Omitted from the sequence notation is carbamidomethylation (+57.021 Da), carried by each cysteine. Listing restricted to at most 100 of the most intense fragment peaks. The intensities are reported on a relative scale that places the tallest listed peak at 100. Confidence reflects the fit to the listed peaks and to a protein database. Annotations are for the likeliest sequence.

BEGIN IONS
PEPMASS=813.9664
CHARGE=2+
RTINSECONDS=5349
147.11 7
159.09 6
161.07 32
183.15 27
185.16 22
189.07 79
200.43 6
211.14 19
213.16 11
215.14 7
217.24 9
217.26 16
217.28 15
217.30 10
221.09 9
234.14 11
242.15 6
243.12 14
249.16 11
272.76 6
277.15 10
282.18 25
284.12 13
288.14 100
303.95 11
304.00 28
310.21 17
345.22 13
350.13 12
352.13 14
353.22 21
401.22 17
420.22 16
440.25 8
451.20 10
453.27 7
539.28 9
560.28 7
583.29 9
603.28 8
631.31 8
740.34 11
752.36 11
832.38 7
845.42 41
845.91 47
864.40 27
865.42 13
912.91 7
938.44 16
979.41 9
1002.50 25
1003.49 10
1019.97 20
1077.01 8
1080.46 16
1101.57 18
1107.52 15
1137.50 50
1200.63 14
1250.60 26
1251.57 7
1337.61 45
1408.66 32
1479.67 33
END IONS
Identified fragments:
345.22,y3
752.36,y6
1002.50,y8
1101.57,y9
1200.63,y10
215.14,b2
310.21,b3-H2O
Match: LTLVVVHIYEDGIR
Estimated confidence: probable, 90%
Modified residues: none
Precursor error: +2.6 ppm
Backbone bonds with an ion: 6 of 13
Protein: Phosducin (pdca, F8W512)
Protein's organism: Danio rerio
Order not shown by the fragments: L1-T2, L3-V4, H7-I8, Y9-D11, G12-R14

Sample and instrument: In terms of species, the sample is from Danio rerio. Sample details: material: photoreceptor outer segments (retina); genotype: bbs1 knockout; time: adult, 5 months; extract: sucrose gradient enriched outer segments. Proteins were proteolysed with trypsin. Fragmentation was carried out by HCD, with Q Exactive HF as the instrument.